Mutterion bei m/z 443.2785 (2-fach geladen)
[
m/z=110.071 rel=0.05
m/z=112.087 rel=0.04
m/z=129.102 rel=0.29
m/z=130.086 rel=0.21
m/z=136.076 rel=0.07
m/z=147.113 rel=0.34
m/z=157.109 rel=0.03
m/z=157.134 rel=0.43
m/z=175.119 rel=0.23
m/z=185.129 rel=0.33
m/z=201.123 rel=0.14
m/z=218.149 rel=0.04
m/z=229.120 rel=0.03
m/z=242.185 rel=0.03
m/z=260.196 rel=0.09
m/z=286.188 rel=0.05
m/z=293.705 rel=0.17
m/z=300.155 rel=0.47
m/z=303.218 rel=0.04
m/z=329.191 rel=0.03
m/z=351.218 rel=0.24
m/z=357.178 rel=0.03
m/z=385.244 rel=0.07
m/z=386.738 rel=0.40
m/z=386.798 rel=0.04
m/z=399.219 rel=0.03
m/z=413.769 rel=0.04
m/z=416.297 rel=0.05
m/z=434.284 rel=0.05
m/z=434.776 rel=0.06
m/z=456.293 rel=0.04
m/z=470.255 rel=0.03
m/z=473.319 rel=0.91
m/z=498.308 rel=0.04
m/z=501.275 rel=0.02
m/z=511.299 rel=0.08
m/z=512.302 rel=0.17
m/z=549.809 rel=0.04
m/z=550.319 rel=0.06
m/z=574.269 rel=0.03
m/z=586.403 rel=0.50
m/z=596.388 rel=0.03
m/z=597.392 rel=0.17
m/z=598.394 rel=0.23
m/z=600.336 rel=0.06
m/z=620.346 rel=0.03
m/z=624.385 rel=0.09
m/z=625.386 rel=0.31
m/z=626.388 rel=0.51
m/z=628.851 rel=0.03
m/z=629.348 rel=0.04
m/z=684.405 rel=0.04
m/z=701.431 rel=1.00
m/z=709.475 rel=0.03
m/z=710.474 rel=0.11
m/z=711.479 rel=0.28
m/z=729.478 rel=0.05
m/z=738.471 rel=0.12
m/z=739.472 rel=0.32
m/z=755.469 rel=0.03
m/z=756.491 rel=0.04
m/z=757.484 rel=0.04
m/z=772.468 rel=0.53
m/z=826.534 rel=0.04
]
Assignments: 175.119 (y1+ +R), 416.297 (y3+ +IK), 473.319 (y4+ +G), 586.403 (y5+ +I), 293.705 (y5++), 701.431 (y6+ +D), 351.218 (y6++), 772.468 (y7+ +A), 386.738 (y7++), 185.129 (b2+ +LA), 300.155 (b3+ +D), 157.109 (y1-H2O+), 286.188 (y2-NH3+), 456.293 (y4-NH3+), 684.405 (y6-NH3+), 157.134 (a2+), 201.123 (int. DI-CO), 229.120 (int. DI), 242.185 (int. IK), 357.178 (int. ADIG), 112.087 (imm(R-NH3))
Rank 1: LADIGIKR
Est. probability: 0.99
Mass error: -2.1 ppm; Explained intensity: 56%; Cleavages seen: 6 of 7; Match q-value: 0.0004; From protein: Type II secretion system protein E (Amuc_1586, B2ULL9); Residues: 408-415; Species: Akkermansia muciniphila; Precursor neutral mass: 884.542 Da; Order taken from the database: I6-K7

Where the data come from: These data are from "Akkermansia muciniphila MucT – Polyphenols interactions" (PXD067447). organism=Akkermansia muciniphila ATCC BAA-835. Digestion enzyme: trypsin. Fragmentation by HCD; spectra measured on Orbitrap Exploris 480.